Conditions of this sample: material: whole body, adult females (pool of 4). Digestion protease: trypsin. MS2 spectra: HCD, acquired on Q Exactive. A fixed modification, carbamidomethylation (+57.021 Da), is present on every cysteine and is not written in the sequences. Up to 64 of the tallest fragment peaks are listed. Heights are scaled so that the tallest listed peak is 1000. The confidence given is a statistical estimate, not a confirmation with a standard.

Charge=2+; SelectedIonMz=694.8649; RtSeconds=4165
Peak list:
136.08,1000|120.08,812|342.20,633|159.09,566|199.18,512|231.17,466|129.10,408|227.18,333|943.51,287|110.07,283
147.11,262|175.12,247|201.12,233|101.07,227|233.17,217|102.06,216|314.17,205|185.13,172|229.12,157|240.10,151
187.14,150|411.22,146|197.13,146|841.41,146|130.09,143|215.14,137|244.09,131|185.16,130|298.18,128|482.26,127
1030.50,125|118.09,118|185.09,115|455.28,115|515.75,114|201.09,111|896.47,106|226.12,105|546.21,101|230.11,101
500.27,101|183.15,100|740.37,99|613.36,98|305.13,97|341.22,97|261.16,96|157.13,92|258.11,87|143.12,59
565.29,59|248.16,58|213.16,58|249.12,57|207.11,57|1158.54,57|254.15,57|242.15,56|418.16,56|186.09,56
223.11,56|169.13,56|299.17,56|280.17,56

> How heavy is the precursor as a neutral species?
Taking the proton mass 1.00728 off the m/z and then multiplying by 2 gives 1387.715 Da.

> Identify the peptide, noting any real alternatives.
- LLDLSASSNEQLV - 99%

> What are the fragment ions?
b3 at 342.20, a2 at 199.18, y2 at 231.17, b2 at 227.18, Q immonium at 101.07, E immonium at 102.06, b10 at 1030.50, y1 at 118.09, b4 at 455.28, b6 at 613.36, y3-H2O at 341.22, y2-H2O at 213.16, internal SSNE at 418.16